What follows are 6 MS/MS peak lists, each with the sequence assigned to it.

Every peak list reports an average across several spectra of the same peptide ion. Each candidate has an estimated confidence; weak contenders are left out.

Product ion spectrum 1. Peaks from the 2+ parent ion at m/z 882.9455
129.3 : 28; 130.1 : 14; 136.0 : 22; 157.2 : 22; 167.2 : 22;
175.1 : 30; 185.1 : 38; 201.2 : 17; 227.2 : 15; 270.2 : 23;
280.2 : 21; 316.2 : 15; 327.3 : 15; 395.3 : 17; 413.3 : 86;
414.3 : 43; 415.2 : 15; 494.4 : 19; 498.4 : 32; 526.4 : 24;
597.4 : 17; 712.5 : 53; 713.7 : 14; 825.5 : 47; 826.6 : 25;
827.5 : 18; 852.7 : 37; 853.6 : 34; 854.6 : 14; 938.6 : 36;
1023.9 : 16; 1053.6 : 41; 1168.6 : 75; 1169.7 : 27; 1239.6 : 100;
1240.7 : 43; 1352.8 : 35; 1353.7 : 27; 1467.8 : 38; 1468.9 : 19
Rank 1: PSLDLAN(deam)DILSMFTAR 99%
Peak annotations:
129.3 : 28 "n/a"; 130.1 : 14 "n/a"; 136.0 : 22 "n/a"; 157.2 : 22 "a2 or y1-H2O"; 167.2 : 22 "b2-H2O";
175.1 : 30 "y1"; 185.1 : 38 "b2"; 201.2 : 17 "n/a"; 227.2 : 15 "n/a"; 270.2 : 23 "a3";
280.2 : 21 "b3-H2O"; 316.2 : 15 "n/a"; 327.3 : 15 "n/a"; 395.3 : 17 "b4-H2O"; 413.3 : 86 "b4";
414.3 : 43 "n/a"; 415.2 : 15 "n/a"; 494.4 : 19 "y4"; 498.4 : 32 "a5"; 526.4 : 24 "b5";
597.4 : 17 "b6"; 712.5 : 53 "b7 or y6"; 713.7 : 14 "n/a"; 825.5 : 47 "y7"; 826.6 : 25 "y7 13C";
827.5 : 18 "b8"; 852.7 : 37 "n/a"; 853.6 : 34 "n/a"; 854.6 : 14 "n/a"; 938.6 : 36 "y8";
1023.9 : 16 "n/a"; 1053.6 : 41 "y9"; 1168.6 : 75 "y10"; 1169.7 : 27 "y10 13C"; 1239.6 : 100 "y11";
1240.7 : 43 "y11 13C"; 1352.8 : 35 "y12"; 1353.7 : 27 "y12 13C"; 1467.8 : 38 "y13"; 1468.9 : 19 "y13 13C"

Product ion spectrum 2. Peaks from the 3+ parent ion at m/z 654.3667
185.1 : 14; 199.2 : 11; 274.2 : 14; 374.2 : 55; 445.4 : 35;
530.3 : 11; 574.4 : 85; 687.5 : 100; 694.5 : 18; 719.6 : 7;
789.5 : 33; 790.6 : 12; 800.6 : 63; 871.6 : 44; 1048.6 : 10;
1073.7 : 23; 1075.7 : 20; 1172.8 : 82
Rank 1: LPYLSSGAPGFALLEAARK 90%
Peak annotations:
185.1 : 14 "n/a"; 199.2 : 11 "n/a"; 274.2 : 14 "n/a"; 374.2 : 55 "b3 or y3"; 445.4 : 35 "y4";
530.3 : 11 "y16+++"; 574.4 : 85 "y5 or b5"; 687.5 : 100 "y6"; 694.5 : 18 "y14++ or b14++"; 719.6 : 7 "n/a";
789.5 : 33 "b8"; 790.6 : 12 "b8 13C"; 800.6 : 63 "y7"; 871.6 : 44 "y8"; 1048.6 : 10 "n/a";
1073.7 : 23 "n/a"; 1075.7 : 20 "y10"; 1172.8 : 82 "y11"

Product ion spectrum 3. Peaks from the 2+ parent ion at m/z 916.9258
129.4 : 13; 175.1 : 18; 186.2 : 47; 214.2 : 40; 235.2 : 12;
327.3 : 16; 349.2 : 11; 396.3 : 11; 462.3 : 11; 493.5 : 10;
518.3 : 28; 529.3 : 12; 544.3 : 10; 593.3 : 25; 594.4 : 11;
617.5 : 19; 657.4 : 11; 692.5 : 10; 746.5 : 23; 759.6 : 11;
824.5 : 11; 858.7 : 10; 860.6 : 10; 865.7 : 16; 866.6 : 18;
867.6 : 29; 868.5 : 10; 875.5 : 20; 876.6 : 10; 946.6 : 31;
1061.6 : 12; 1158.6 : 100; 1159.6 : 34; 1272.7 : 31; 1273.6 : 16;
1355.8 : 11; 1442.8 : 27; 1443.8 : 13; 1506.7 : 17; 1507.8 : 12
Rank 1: NVISM(ox)NPDAEEVSQQR 99%
Peak annotations:
129.4 : 13 "n/a"; 175.1 : 18 "n/a"; 186.2 : 47 "a2"; 214.2 : 40 "b2"; 235.2 : 12 "n/a";
327.3 : 16 "b3"; 349.2 : 11 "n/a"; 396.3 : 11 "b4-H2O"; 462.3 : 11 "n/a"; 493.5 : 10 "n/a";
518.3 : 28 "y4"; 529.3 : 12 "n/a"; 544.3 : 10 "b5-NH3"; 593.3 : 25 "n/a"; 594.4 : 11 "n/a";
617.5 : 19 "y5"; 657.4 : 11 "b6-H2O"; 692.5 : 10 "n/a"; 746.5 : 23 "y6"; 759.6 : 11 "n/a";
824.5 : 11 "n/a"; 858.7 : 10 "n/a"; 860.6 : 10 "n/a"; 865.7 : 16 "n/a"; 866.6 : 18 "n/a";
867.6 : 29 "n/a"; 868.5 : 10 "n/a"; 875.5 : 20 "y7"; 876.6 : 10 "y7 13C"; 946.6 : 31 "y8";
1061.6 : 12 "y9"; 1158.6 : 100 "y10"; 1159.6 : 34 "y10 13C"; 1272.7 : 31 "y11"; 1273.6 : 16 "y11 13C";
1355.8 : 11 "n/a"; 1442.8 : 27 "n/a"; 1443.8 : 13 "n/a"; 1506.7 : 17 "y13"; 1507.8 : 12 "y13 13C"

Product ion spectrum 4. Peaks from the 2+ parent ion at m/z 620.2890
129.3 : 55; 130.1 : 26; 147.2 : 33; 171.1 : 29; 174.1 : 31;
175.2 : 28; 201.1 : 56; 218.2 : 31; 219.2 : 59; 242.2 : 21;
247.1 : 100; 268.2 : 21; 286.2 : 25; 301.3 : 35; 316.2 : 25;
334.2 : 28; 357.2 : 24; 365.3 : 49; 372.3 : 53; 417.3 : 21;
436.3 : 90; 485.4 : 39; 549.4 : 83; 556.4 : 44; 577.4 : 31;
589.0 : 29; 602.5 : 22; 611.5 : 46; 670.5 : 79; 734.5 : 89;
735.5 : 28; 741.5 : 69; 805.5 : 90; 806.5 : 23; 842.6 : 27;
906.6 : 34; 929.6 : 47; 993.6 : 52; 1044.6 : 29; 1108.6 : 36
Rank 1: MDSTANALAM(ox)AK 99%
Peak annotations:
129.3 : 55 "n/a"; 130.1 : 26 "n/a"; 147.2 : 33 "y1"; 171.1 : 29 "n/a"; 174.1 : 31 "n/a";
175.2 : 28 "n/a"; 201.1 : 56 "n/a"; 218.2 : 31 "y2"; 219.2 : 59 "a2"; 242.2 : 21 "n/a";
247.1 : 100 "b2"; 268.2 : 21 "n/a"; 286.2 : 25 "n/a"; 301.3 : 35 "n/a"; 316.2 : 25 "b3-H2O";
334.2 : 28 "b3"; 357.2 : 24 "n/a"; 365.3 : 49 "y3"; 372.3 : 53 "n/a"; 417.3 : 21 "b4-H2O";
436.3 : 90 "y4"; 485.4 : 39 "n/a"; 549.4 : 83 "y5"; 556.4 : 44 "n/a"; 577.4 : 31 "n/a";
589.0 : 29 "n/a"; 602.5 : 22 "n/a"; 611.5 : 46 "precursor-H2O++"; 670.5 : 79 "n/a"; 734.5 : 89 "y7";
735.5 : 28 "y7 13C"; 741.5 : 69 "n/a"; 805.5 : 90 "y8"; 806.5 : 23 "y8 13C"; 842.6 : 27 "n/a";
906.6 : 34 "y9"; 929.6 : 47 "n/a"; 993.6 : 52 "y10"; 1044.6 : 29 "n/a"; 1108.6 : 36 "y11"

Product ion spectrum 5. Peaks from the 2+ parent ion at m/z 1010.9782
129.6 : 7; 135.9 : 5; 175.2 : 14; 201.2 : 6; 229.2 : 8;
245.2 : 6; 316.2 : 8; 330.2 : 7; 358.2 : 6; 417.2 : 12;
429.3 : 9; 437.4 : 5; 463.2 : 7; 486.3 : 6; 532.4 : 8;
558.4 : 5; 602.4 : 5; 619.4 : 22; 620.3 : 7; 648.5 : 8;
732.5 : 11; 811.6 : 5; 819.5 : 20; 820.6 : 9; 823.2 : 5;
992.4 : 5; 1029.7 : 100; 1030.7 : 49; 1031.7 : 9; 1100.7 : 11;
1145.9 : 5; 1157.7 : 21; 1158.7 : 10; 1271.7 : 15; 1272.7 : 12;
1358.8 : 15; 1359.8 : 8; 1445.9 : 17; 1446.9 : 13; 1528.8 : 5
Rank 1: LDEAM(ox)SSNGAPLSISDLER 99%
Peak annotations:
129.6 : 7 "n/a"; 135.9 : 5 "n/a"; 175.2 : 14 "y1"; 201.2 : 6 "a2"; 229.2 : 8 "b2";
245.2 : 6 "n/a"; 316.2 : 8 "n/a"; 330.2 : 7 "a3"; 358.2 : 6 "b3"; 417.2 : 12 "y3";
429.3 : 9 "b4"; 437.4 : 5 "n/a"; 463.2 : 7 "n/a"; 486.3 : 6 "n/a"; 532.4 : 8 "y4";
558.4 : 5 "b5-H2O"; 602.4 : 5 "y5-NH3"; 619.4 : 22 "y5"; 620.3 : 7 "y5 13C"; 648.5 : 8 "n/a";
732.5 : 11 "y6"; 811.6 : 5 "n/a"; 819.5 : 20 "y7"; 820.6 : 9 "y7 13C"; 823.2 : 5 "n/a";
992.4 : 5 "b10"; 1029.7 : 100 "y9"; 1030.7 : 49 "y9 13C"; 1031.7 : 9 "n/a"; 1100.7 : 11 "y10";
1145.9 : 5 "n/a"; 1157.7 : 21 "y11"; 1158.7 : 10 "y11 13C"; 1271.7 : 15 "y12"; 1272.7 : 12 "y12 13C";
1358.8 : 15 "y13"; 1359.8 : 8 "y13 13C"; 1445.9 : 17 "y14"; 1446.9 : 13 "y14 13C"; 1528.8 : 5 "n/a"

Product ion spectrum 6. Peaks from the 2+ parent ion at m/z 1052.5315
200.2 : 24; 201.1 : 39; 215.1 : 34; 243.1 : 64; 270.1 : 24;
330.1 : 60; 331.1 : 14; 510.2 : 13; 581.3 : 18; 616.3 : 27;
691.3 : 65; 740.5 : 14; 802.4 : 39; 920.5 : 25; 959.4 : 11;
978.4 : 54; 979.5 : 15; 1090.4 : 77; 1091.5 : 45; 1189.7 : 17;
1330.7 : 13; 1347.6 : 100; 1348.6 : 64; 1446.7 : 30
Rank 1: LESLSQVTGVLGTQWGDEGK 90%
Peak annotations:
200.2 : 24 "n/a"; 201.1 : 39 "n/a"; 215.1 : 34 "a2"; 243.1 : 64 "b2"; 270.1 : 24 "n/a";
330.1 : 60 "b3"; 331.1 : 14 "n/a"; 510.2 : 13 "n/a"; 581.3 : 18 "n/a"; 616.3 : 27 "n/a";
691.3 : 65 "y6"; 740.5 : 14 "b7-NH3"; 802.4 : 39 "n/a"; 920.5 : 25 "y8"; 959.4 : 11 "y9-H2O";
978.4 : 54 "n/a"; 979.5 : 15 "n/a"; 1090.4 : 77 "y10"; 1091.5 : 45 "y10 13C"; 1189.7 : 17 "y11";
1330.7 : 13 "n/a"; 1347.6 : 100 "y13"; 1348.6 : 64 "y13 13C"; 1446.7 : 30 "y14"

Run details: Species of origin: Zea mays. The experiment used HCD for fragmentation. Fragment tolerance: 0.5 m/z.